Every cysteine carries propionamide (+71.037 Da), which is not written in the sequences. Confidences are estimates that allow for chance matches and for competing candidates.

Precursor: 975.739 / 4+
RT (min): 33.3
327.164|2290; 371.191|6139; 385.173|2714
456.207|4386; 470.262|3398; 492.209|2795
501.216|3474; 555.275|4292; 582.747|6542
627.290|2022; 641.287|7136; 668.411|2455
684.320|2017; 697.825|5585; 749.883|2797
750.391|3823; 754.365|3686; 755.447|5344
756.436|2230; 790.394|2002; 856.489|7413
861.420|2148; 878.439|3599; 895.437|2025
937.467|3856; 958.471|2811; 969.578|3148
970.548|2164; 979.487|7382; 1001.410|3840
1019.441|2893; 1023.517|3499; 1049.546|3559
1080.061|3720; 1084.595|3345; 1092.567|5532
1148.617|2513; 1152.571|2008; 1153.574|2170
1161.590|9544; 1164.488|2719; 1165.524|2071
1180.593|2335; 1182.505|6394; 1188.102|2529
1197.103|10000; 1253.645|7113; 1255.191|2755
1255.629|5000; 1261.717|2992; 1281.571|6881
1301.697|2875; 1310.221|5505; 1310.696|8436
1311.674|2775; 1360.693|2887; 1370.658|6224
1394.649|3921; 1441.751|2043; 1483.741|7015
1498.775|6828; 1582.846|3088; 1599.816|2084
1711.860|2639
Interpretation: APSAEVEM(+15.99)TSYVLLAYLTAHHTPTSEDLTSATHIVK (probable)
Monoisotopic mass: 3898.9299 Da
Matched intensity: 48%
Matched peaks:
y6+: 668.411
y7+: 755.447
y8+: 856.489
y9+: 969.578
y10+: 1084.595
y14+: 1498.775
y14++: 749.883
y15+: 1599.816
y17++: 937.467
y19++: 1023.517
y20++: 1080.061
y21++: 1161.590
y22++: 1197.103
y23++: 1253.645
b4+: 327.164
b5+: 456.207
b6+: 555.275
b7+: 684.320
b10+: 1019.441
b11+: 1182.505
b12+: 1281.571
b13+: 1394.649
y21-H2O++: 1152.571
y22-H2O++: 1188.102
y24-NH3++: 1301.697
b10-H2O+: 1001.410
b11-H2O+: 1164.488
internal PSAE: 385.173
y14++ isotope: 750.391

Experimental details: Protease for the digest: trypsin. How were the spectra acquired? On Orbitrap Exploris 240, using HCD.